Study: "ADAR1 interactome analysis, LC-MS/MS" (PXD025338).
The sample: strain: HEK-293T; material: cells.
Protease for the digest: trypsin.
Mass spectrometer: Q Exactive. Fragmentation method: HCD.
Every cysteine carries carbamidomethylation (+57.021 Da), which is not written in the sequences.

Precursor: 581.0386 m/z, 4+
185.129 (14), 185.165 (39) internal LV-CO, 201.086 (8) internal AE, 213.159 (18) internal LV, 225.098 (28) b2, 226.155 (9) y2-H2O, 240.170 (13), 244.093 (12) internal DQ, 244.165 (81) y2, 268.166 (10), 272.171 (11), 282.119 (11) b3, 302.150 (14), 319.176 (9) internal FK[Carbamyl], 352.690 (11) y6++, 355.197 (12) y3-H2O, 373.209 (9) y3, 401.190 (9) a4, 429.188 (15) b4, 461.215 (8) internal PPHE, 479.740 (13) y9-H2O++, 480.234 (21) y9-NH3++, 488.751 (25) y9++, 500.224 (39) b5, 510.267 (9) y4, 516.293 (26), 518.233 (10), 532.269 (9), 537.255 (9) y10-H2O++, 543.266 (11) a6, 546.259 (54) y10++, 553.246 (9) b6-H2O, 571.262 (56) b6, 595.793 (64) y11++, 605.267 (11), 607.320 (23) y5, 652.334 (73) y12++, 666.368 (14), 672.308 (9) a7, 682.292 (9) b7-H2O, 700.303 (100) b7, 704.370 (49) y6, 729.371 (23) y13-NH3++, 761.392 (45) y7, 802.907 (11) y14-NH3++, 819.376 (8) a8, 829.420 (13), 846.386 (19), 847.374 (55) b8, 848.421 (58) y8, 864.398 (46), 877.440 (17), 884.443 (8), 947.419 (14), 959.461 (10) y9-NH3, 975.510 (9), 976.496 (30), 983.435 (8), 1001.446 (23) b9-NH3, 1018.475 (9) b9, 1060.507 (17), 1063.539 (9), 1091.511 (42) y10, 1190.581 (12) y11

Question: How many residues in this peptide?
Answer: 21 residues in total.

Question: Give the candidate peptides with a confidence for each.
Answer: SHGFAAEFK[Carbamyl]LVDQSGPPHEPK
Confidence: 90%

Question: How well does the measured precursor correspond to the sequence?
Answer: We calculate m/z 581.0382, so the error is +0.7 ppm.

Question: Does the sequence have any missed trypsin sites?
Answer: No missed cleavages.